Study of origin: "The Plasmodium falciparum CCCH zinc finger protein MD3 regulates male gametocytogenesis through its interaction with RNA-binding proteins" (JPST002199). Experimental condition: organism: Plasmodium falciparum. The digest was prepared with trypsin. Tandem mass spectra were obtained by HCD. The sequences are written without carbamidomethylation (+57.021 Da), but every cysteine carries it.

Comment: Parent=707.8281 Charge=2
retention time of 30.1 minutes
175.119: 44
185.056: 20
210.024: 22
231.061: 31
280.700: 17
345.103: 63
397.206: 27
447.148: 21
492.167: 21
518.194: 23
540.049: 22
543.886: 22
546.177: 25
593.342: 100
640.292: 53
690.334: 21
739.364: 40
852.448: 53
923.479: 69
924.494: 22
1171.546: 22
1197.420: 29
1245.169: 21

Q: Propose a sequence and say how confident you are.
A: DDNFALVNESYK (prob. 99%)

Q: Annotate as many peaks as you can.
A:
- 923.479: y8
- 345.103: b3
- 640.292: y5
- 852.448: y7
- 739.364: y6
- 231.061: b2
- 397.206: y3
- 546.177: b5-17
- 492.167: b4

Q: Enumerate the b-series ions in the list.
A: b2, b3 and b4.

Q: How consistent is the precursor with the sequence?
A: The m/z should be 707.8279 in theory, so the error is +0.3 ppm.